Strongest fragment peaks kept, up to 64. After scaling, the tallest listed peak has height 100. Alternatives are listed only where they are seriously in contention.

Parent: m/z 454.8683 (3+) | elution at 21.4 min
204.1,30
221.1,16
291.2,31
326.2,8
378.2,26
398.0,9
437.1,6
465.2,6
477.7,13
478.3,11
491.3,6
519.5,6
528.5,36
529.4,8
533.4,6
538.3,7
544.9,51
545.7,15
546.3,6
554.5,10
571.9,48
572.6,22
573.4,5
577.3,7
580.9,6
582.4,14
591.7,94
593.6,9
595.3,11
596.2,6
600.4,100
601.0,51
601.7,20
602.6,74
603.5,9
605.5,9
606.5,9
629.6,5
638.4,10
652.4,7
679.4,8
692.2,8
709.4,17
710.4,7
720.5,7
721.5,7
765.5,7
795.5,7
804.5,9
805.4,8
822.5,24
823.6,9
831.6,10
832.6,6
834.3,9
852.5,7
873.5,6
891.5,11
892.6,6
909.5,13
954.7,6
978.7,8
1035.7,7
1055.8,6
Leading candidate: YGSTD[Dehydrated]HDNLSSGK - toss-up; alternatively YGSTDHD[Dehydrated]NLSSGK - long shot
The peaks do not settle the modification site.
Marked peaks under the best match:
204.1,30 = y2
221.1,16 = b2
291.2,31 = y3
326.2,8 = ?
378.2,26 = y4
398.0,9 = ?
437.1,6 = ?
465.2,6 = ?
477.7,13 = y9^2
478.3,11 = ?
491.3,6 = y5
519.5,6 = ?
528.5,36 = y10^2
529.4,8 = ?
533.4,6 = ?
538.3,7 = ?
544.9,51 = ?
545.7,15 = ?
546.3,6 = ?
554.5,10 = ?
571.9,48 = y11^2
572.6,22 = ?
573.4,5 = ?
577.3,7 = ?
580.9,6 = ?
582.4,14 = ?
591.7,94 = ?
593.6,9 = ?
595.3,11 = ?
596.2,6 = ?
600.4,100 = y12^2
601.0,51 = ?
601.7,20 = ?
602.6,74 = ?
603.5,9 = ?
605.5,9 = y6
606.5,9 = ?
629.6,5 = ?
638.4,10 = ?
652.4,7 = ?
679.4,8 = ?
692.2,8 = ?
709.4,17 = ?
710.4,7 = ?
720.5,7 = y7
721.5,7 = ?
765.5,7 = ?
795.5,7 = ?
804.5,9 = ?
805.4,8 = ?
822.5,24 = ?
823.6,9 = ?
831.6,10 = ?
832.6,6 = ?
834.3,9 = ?
852.5,7 = ?
873.5,6 = ?
891.5,11 = ?
892.6,6 = ?
909.5,13 = ?
954.7,6 = ?
978.7,8 = ?
1035.7,7 = ?
1055.8,6 = ?

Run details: Source organism: Arabidopsis thaliana. The sample: genotype: DCS4 overexpression (Flag tag); treatment: immunoprecipitation bait DCS4 (Flag tag). The protease here was trypsin. Measured on Orbitrap Fusion (HCD). Fragments were measured at unit resolution, so match them within 0.5 m/z.